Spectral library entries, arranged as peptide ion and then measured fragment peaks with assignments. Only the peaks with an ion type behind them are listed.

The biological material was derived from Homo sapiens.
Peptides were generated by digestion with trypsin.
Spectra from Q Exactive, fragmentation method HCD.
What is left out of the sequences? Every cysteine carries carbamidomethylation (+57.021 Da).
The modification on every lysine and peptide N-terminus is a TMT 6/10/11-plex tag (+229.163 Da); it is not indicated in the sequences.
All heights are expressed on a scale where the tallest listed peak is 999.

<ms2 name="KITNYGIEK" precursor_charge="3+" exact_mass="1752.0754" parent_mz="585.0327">
<m_z>136.08 230.17 294.22 350.76 376.27 401.28 458.30 505.32 539.84 568.35 587.43 618.40 675.42 838.49</m_z>
<ab>100 999 114 69 247 75 153 157 40 145 74 38 112 44</ab>
<annotation>"Y immonium" "whole tag" "b1++" "b2++" "y1" "b3++" "b4++" "y2" "b5++" "b6++" "b1" "y3" "y4" "y5"</annotation>
</ms2>
Estimated probability: 0.99

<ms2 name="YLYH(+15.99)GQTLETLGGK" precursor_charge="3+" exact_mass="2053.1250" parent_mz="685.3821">
<m_z>101.07 110.07 136.08 230.17 376.28 393.23 433.30 440.23 490.32 506.32 545.78 603.40 669.38 704.45 822.43 833.49 879.45</m_z>
<ab>97 621 153 676 270 157 255 110 999 316 336 234 260 205 166 108 109</ab>
<annotation>"Q immonium" "H immonium" "Y immonium" "whole tag" "y1" "b1" "y2" "b5++" "y3" "b2" "b7-H2O++" "y4" "b3" "y5" "b4" "y6" "b5"</annotation>
</ms2>
Estimated probability: 0.90

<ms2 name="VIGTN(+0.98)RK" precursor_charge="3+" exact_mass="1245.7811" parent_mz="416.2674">
<m_z>112.09 230.17 258.18 266.69 301.24 315.69 324.21 329.24 376.28 442.32 499.34 515.35 630.38 715.42</m_z>
<ab>63 999 117 704 157 58 144 361 293 97 128 64 42 103</ab>
<annotation>"R-NH3 immonium" "whole tag" "y2-NH3++" "y2++" "a1" "y3-NH3++" "y3++" "b1" "y1" "b2" "b3" "y2-NH3" "y3-NH3" "b5"</annotation>
</ms2>
Estimated probability: 0.99